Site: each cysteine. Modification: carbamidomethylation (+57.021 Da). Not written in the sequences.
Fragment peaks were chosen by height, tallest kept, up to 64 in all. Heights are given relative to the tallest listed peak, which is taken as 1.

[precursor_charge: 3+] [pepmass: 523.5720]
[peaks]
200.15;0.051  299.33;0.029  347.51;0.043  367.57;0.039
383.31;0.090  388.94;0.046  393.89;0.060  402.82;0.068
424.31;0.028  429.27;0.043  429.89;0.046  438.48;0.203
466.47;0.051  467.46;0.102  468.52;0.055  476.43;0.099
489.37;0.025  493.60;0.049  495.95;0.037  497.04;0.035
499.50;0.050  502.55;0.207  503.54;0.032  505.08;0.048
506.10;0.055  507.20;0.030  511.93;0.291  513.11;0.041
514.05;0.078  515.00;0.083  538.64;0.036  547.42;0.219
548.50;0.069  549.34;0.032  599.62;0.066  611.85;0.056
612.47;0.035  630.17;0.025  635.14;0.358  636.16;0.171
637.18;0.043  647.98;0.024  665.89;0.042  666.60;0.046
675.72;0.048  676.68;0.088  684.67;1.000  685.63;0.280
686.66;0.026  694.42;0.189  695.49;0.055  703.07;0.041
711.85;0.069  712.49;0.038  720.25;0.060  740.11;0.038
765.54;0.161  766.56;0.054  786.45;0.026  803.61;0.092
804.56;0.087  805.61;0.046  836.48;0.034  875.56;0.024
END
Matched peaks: {"y4": 476.43, "y5": 547.42, "y6": 694.42, "y7": 765.54, "y7²⁺": 383.31, "y8": 836.48, "y9²⁺": 467.46, "y10²⁺": 495.95, "b8²⁺": 402.82, "b9": 875.56, "b9²⁺": 438.48, "b10²⁺": 511.93, "b13²⁺": 676.68, "b8-H2O": 786.45, "y5 13C": 548.50, "y6 13C": 695.49, "y7 13C": 766.56}
Ranked matches: {"THPQDGPAAM(ox)AEEAK": 0.99}
Formula: C64H101N19O25S | Monoisotopic mass: 1567.6937 Da | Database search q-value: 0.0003 | Neutral mass: 1567.694 Da | Order not shown by the fragments: T1-D5, A14-K15

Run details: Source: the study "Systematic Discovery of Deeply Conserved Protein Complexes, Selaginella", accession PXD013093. Sampled organism(s): Selaginella moellendorffii. Conditions of this sample: run type: fraction series; material: green tissue; extract: native protein extract, size exclusion chromatography; fraction: SEC fraction 30. The digesting enzyme was trypsin. Analysis was carried out on Orbitrap Fusion Lumos. Fragment tolerance: 0.5 m/z.